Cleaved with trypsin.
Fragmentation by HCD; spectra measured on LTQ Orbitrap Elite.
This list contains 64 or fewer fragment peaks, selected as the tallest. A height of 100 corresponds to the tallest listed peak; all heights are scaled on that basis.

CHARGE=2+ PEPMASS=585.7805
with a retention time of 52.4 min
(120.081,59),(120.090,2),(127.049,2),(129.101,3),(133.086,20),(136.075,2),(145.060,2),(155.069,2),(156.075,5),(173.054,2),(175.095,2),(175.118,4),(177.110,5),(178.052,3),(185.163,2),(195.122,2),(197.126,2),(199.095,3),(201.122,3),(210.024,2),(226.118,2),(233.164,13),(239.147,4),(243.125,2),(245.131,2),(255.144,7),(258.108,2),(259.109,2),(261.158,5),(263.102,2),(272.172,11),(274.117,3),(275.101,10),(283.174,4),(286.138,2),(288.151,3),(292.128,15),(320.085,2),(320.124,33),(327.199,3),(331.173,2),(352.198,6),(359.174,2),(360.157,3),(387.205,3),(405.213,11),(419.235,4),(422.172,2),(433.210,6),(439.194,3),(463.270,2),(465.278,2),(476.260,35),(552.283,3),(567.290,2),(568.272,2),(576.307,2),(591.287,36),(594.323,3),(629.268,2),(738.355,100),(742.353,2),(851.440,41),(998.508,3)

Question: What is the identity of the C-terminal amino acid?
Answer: The residue is arginine (R).

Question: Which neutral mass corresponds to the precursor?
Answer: Evaluating 2 × (m/z − 1.00728) gives 1169.546 Da.

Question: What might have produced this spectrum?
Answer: N[Deamidated]GFLFDGFPR (98%)

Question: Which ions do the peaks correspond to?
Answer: 738.355 is y6; 120.081 is imm F; 851.440 is y7; 591.287 is y5; 476.260 is y4; 320.124 is b3; 292.128 is a3; 233.164 is FL-28 internal; 405.213 is a4; 272.172 is y2; 255.144 is y2-17; 433.210 is b4; 261.158 is FL internal; 419.235 is y3; 175.118 is y1; 998.508 is y8; 173.054 is b2; 263.102 is FD internal; 145.060 is a2

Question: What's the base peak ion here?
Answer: The peak at m/z 738.355 is y6: the last 6 residues (FDGFPR), charge 1+.

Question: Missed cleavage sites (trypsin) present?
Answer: None present.

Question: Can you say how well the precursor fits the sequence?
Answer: The mass error is -3.5 ppm, as the calculated m/z is 585.7826.